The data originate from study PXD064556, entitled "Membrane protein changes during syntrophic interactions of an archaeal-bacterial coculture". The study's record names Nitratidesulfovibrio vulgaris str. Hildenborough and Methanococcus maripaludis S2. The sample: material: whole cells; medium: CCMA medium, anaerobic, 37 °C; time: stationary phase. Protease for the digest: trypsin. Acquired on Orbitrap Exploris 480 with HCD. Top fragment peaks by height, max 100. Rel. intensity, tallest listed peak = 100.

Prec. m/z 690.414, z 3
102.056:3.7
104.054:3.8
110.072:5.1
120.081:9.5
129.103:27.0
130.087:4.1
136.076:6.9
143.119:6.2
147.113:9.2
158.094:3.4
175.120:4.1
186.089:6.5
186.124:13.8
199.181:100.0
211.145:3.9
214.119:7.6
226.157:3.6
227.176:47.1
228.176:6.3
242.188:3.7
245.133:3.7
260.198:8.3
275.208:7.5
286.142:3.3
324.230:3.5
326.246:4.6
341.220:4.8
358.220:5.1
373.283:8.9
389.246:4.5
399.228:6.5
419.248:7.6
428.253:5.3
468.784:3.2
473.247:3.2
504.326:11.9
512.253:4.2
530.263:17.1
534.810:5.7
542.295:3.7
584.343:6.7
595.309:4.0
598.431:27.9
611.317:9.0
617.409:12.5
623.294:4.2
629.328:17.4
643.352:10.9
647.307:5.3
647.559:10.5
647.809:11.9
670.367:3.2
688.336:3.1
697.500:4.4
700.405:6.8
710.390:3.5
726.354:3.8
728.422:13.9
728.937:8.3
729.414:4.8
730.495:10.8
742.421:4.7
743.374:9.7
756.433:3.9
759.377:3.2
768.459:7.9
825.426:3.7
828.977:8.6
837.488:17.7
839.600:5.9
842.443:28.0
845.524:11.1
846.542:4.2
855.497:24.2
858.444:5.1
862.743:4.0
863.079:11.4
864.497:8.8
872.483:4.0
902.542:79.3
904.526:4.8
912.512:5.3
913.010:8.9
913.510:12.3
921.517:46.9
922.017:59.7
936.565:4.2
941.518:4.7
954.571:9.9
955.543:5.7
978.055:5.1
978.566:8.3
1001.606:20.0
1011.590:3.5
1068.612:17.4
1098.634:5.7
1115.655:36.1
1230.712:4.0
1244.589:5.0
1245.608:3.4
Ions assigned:
- 199.181: a2
- 902.542: y8
- 922.017: y17²⁺
- 227.176: b2
- 1115.655: y10
- 129.103: y1-H2O
- 855.497: b8
- 1001.606: y9
- 837.488: b8-H2O
- 1068.612: b10
- 186.124: int. VN-CO
- 617.409: y5
- 913.510: y17-NH3²⁺
- 504.326: y4
- 845.524: y7
- 730.495: y6
- 954.571: b9
- 147.113: y1
- 373.283: y3
- 260.198: y2
- 978.566: y18²⁺
- 768.459: b7
- 214.119: int. VN
- 419.248: b8-H2O²⁺
- 584.343: b11²⁺
- 399.228: int. GDIL
- 186.089: int. GQ
- 1098.634: y10-NH3
- 534.810: b10²⁺
- 428.253: b8²⁺
- 358.220: int. ILM
- 326.246: b3
- 936.565: b9-H2O
- 130.087: y1-NH3
- 872.483: y16²⁺
- 104.054: immonium M
- 242.188: y2-H2O
- 245.133: int. LM
- 102.056: immonium E
- 158.094: int. GQ-CO
- 286.142: int. GDI
- 473.247: int. DILM
- 468.784: b9-H2O²⁺
- 670.367: b13²⁺
Suggested sequence: IIVKEGQSVNVGDILMIIK (prob. 0.99)
Mods: none
Elemental formula: C93H165N23O27S
Explained intensity: 60%
Bonds covered: 15 of 18
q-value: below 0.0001
Protein match: Pyruvate carboxylase subunit B (pycB, Q6M0D1)
Protein positions: 551-569
Measured neutral mass: 2068.220 Da
Order not shown by the fragments: K4-Q7